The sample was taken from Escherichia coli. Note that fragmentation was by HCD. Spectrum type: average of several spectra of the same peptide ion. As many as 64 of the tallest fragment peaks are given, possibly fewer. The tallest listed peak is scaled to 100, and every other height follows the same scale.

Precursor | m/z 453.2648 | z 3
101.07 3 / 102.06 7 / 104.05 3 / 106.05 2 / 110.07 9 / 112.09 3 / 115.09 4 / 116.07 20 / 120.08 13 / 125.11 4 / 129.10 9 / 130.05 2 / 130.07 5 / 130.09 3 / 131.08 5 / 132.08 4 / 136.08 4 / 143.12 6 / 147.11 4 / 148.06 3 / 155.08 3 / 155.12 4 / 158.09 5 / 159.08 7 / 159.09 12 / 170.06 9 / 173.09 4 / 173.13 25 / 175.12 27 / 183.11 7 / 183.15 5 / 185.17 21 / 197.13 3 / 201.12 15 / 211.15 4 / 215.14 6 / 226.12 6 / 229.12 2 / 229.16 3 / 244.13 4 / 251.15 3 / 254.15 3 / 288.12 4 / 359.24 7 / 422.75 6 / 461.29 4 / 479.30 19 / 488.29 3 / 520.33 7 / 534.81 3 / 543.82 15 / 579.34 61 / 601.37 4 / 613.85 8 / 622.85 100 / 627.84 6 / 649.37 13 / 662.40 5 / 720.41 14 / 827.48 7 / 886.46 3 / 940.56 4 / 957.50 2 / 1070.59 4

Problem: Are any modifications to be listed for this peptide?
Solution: None to report.

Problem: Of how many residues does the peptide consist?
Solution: 12 residues.

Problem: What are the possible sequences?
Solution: LSAELSRLEALR
Probability: 99%
Not ruled out: none

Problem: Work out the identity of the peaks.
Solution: 175.12: y1, 359.24: y3, 488.29: y4, 601.37: y5, 422.75: y7++, 479.30: y8++, 543.82: y9++, 579.34: y10++, 622.85: y11++, 201.12: b2, 1070.59: b10, 158.09: y1-NH3, 827.48: y7-NH3, 940.56: y8-NH3, 534.81: y9-H2O++, 613.85: y11-H2O++, 183.11: b2-H2O, 254.15: b3-H2O, 173.13: a2, 131.08: internal SA-CO, 159.08: internal SA, 288.12: internal SAE, 102.06: immonium E, 112.09: immonium R-NH3

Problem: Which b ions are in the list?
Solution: b2 and b10.

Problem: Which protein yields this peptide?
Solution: RNA polymerase-associated protein RapA (rapA, P60240), residues 914 to 925.